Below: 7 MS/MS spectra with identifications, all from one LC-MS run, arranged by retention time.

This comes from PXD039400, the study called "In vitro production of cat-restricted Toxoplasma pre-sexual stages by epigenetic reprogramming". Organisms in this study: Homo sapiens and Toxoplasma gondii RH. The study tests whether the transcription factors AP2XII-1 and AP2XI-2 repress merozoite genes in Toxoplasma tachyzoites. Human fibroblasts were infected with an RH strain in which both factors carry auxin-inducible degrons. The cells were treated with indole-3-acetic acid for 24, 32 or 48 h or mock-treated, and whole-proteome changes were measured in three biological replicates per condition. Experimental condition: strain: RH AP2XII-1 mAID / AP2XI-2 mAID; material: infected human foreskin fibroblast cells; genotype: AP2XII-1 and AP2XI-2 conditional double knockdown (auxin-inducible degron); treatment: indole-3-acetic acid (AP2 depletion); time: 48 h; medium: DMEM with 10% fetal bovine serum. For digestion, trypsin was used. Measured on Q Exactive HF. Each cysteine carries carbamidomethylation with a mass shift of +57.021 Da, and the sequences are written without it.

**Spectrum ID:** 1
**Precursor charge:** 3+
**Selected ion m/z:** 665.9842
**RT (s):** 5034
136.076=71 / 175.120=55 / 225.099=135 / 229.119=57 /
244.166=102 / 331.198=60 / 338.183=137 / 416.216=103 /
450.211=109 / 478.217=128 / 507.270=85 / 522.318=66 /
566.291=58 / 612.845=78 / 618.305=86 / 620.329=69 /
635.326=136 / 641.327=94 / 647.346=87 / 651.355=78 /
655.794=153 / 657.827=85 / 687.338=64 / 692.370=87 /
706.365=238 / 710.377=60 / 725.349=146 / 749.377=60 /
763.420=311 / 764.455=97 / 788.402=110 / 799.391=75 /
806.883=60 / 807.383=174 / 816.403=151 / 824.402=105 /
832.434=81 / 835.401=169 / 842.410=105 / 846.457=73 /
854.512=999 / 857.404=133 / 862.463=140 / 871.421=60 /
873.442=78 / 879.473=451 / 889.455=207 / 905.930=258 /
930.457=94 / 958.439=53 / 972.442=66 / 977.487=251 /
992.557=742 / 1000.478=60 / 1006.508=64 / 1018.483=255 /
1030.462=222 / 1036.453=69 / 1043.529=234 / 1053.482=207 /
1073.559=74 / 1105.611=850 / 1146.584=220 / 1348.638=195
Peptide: GQPTYTSDKETFYFSPK
Probability: 0.99
Alternative assignments: none in contention
Mass error: +2.3 ppm; Protein match: Uncharacterized protein (BN1205_062040, V4YRN2); Location: 191-207; Observed mass: 1994.931 Da
Fragment assignments:
905.930,y15++
1018.483,y8+
1146.584,y9+
889.455,y7+
1348.638,y11+
725.349,y12++
857.404,y14++
788.402,y6+
244.166,y2+
641.327,y5+
136.076,immonium Y
331.198,y3+
806.883,y13++
1000.478,y8-H2O+
Further peaks fit a co-eluting peptide: SHILDIEHLPR/2 at m/z 665.37, with y1+ 175.120, b2+ 225.099, b3+ 338.183, y4+ 522.318, b5+ 566.291, y5+ 651.355, y7+ 879.473, y8+ 992.557

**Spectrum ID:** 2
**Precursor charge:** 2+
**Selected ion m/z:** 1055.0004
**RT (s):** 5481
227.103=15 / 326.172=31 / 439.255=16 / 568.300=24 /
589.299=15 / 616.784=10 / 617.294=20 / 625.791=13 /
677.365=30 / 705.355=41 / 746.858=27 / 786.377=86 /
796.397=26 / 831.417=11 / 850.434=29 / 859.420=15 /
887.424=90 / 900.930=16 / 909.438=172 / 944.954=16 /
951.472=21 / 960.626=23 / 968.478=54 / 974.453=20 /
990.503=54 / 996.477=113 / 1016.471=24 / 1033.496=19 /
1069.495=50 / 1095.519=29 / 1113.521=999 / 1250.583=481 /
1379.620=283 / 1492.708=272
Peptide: YGAPEVLEHPETPYTYSR
Probability: 0.99
Alternative assignments: none in contention
Mass error: +0.6 ppm; Observed mass: 2107.986 Da
Fragment assignments:
1113.521,y9+
1250.583,y10+
1379.620,y11+
1492.708,y12+
909.438,y15++
996.477,b9+
887.424,y7+
786.377,y6+
968.478,a9+
705.355,internal-PEVLEH
326.172,internal-PEV
1095.519,y9-H2O+
746.858,y12++
796.397,y13++
1016.471,y8+
568.300,internal-PEVLE
617.294,b6+
944.954,y16++
439.255,internal-PEVL
900.930,y15-NH3++
859.420,b8+
589.299,a6+
227.103,internal-PE
625.791,y10++
616.784,y10-H2O++

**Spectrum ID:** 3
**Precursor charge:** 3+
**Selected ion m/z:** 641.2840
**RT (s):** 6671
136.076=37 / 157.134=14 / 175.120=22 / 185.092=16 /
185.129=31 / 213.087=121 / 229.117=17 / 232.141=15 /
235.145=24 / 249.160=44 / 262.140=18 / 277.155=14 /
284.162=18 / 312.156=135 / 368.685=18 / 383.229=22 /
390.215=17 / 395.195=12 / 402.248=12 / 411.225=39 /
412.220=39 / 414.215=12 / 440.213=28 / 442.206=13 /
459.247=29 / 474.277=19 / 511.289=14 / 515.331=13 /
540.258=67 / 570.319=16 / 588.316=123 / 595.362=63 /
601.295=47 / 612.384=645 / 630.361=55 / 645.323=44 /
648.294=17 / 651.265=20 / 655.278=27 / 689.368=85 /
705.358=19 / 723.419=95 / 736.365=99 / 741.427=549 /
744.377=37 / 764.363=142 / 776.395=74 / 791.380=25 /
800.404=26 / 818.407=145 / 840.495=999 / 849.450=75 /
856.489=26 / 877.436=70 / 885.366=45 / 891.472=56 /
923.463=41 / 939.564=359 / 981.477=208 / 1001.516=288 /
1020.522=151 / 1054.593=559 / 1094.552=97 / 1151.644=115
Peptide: LTDRDYLCTEDFMDK
Probability: 0.90
Alternative assignments: none in contention
Mass error: +3.5 ppm; Protein match: isocitrate dehydrogenase (NADP(+)) (BN1205_086250, A0A0F7UZR3); Location: 562-576; Observed mass: 1920.830 Da
Fragment assignments:
764.363,b6+
312.156,b3-H2O+
736.365,a6+
849.450,a7+
877.436,b7+
540.258,y4+
601.295,b5+
885.366,y7+
136.076,immonium Y
655.278,y5+
262.140,y2+

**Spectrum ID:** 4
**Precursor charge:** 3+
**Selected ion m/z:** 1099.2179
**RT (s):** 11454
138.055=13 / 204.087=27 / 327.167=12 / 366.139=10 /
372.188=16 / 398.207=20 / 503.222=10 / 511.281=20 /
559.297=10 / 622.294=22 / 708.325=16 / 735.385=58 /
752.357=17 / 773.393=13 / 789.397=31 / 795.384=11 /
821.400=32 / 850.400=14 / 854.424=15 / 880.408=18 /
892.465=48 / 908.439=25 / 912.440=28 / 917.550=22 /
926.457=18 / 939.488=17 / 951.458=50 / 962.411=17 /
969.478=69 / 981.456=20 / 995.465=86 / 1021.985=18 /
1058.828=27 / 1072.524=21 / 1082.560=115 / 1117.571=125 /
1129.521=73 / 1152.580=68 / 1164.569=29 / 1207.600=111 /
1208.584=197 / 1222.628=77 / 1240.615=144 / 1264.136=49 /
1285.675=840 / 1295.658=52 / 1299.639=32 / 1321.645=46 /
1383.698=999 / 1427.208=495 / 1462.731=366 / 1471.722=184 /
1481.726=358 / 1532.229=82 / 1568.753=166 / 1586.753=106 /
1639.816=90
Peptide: ATAQASPAALSALTSRPDDADPAPQGPFFTAPR
Probability: 0.90
Alternative assignments: none in contention
Mass error: +1.5 ppm; Protein match: ARID/BRIGHT DNA binding domain-containing protein (TGRH88_060600, A0A7J6JVP5); Location: 1851-1883; Observed mass: 3294.632 Da
Fragment assignments:
1383.698,y27++
1285.675,y12+
1427.208,y28++
1462.731,y29++
1471.722,y14+
1568.753,y15-H2O+
1117.571,y10+
1207.600,y23++
1586.753,y15+
969.478,y18-NH3++
1264.136,y24++
892.465,y8+
1299.639,y25++
752.357,b9-NH3+
939.488,b20-H2O++
372.188,b4+
327.167,internal-ASPA
559.297,y10++

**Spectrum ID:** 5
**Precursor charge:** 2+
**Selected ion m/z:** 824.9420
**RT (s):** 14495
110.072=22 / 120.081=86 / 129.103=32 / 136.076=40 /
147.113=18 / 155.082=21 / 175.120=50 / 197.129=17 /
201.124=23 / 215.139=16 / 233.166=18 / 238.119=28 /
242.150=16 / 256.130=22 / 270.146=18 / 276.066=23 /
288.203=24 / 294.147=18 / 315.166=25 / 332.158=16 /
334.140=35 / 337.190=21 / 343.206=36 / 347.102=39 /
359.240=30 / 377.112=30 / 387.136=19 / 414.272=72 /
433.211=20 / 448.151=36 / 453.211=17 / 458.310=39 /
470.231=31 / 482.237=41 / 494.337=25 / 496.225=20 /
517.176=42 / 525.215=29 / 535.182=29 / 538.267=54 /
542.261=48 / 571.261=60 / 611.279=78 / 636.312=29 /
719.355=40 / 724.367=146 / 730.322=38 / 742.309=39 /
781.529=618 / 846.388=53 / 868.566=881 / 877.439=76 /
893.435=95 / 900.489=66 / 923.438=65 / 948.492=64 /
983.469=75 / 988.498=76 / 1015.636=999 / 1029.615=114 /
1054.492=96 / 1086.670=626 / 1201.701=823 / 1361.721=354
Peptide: VSTCDAFSPLIVALR
Probability: 0.99
Alternative assignments: none in contention
Mass error: +2.4 ppm; Observed mass: 1647.869 Da
Fragment assignments:
1015.636,y9+
868.566,y8+
1201.701,y11+
1086.670,y10+
781.529,y7+
1361.721,y12+
120.081,immonium F
175.120,y1+
458.310,y4+
347.102,internal-CDA
448.151,internal-TCDA
334.140,internal-DAF
359.240,y3+
377.112,internal-TCD
494.337,internal-PLIVA
288.203,y2+
276.066,internal-CD
270.146,b3-H2O+

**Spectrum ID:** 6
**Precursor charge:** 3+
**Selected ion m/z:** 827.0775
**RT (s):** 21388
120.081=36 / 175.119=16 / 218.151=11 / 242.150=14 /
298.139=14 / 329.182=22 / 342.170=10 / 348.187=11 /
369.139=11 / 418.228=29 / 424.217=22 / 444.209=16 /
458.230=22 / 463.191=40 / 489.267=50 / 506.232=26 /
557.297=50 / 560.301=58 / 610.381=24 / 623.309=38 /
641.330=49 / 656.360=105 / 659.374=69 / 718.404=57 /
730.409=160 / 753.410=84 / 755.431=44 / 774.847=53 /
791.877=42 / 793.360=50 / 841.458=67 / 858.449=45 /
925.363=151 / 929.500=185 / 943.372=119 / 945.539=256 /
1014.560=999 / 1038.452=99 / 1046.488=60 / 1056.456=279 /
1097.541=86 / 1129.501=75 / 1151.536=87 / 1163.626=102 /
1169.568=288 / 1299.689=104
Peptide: EGIHCNMTLLFSFAQAVAAAEAK
Probability: 0.90
Alternative assignments: none in contention
Mass error: +2.9 ppm; Observed mass: 2478.211 Da
Fragment assignments:
1056.456,b9+
929.500,y10+
730.409,y8+
925.363,b8-H2O+
943.372,b8+
1038.452,b9-H2O+
1151.536,b10-H2O+
659.374,y7+
560.301,y6+
489.267,y5+
463.191,b8-H2O++
120.081,immonium F
418.228,y4+
329.182,y3-H2O+
242.150,internal-AVA
218.151,y2+

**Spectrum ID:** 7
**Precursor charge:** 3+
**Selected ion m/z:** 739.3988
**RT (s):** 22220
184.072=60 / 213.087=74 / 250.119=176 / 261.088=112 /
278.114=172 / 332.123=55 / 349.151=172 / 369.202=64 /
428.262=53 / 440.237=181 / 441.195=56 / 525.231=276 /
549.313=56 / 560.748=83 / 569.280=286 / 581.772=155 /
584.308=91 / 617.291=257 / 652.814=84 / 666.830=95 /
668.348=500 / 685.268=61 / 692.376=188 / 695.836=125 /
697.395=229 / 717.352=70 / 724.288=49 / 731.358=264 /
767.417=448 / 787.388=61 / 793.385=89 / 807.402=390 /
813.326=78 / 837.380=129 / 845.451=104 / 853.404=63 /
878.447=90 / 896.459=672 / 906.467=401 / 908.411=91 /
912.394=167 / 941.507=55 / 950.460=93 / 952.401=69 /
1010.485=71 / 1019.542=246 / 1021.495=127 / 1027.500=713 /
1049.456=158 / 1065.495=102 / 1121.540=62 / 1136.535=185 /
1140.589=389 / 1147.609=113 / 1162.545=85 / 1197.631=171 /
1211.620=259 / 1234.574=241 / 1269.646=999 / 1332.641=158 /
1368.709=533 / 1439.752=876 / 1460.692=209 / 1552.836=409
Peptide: LPPFLEPFQQLVDTYGVPR
Probability: 0.90
Alternative assignments: none in contention
Mass error: +3.1 ppm; Protein match: Putative vacuolar proton translocating ATPase subunit (BN1205_084120, A0A125YIQ1); Location: 523-541; Observed mass: 2215.175 Da
Fragment assignments:
906.467,y8+
807.402,y7+
1019.542,y9+
697.395,b6+
692.376,y6+
1197.631,b10+
1147.609,y10+
941.507,b8+
428.262,y4+
Further peaks fit a co-eluting peptide: NYAPDLDEDGAVHLAVGALMEVVEAGHR/4 at m/z 737.86, with b2+ 278.114, b3+ 349.151, y3+ 369.202, y4+ 440.237, y5+ 569.280, y6+ 668.348, y7+ 767.417, y8+ 896.459, y9+ 1027.500, y10+ 1140.589, y11+ 1211.620